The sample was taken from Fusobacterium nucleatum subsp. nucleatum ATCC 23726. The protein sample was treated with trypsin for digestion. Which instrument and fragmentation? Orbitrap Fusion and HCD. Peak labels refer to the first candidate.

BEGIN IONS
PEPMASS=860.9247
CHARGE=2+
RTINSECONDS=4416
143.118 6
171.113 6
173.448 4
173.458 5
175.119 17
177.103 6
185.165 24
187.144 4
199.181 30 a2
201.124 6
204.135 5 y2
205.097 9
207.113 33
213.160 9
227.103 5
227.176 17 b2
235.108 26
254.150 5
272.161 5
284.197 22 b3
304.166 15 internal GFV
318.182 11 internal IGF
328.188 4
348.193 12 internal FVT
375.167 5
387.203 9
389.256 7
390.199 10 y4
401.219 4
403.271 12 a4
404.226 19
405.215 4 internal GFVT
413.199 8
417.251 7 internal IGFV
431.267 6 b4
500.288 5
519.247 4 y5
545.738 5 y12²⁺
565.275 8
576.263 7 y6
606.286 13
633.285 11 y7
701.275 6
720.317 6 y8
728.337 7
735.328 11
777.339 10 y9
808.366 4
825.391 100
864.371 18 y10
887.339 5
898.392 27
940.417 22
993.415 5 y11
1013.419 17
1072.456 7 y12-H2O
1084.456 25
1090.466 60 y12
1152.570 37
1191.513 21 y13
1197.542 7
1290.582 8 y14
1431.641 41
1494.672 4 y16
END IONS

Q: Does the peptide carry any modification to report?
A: Modifications to report: none.

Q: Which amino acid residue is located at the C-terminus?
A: Lysine [K].

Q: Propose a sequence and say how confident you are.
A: IIGFVTPESGSGGEGEGK (prob. 0.99)

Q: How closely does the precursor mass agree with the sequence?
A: Computed m/z 860.9230, giving +1.9 ppm error.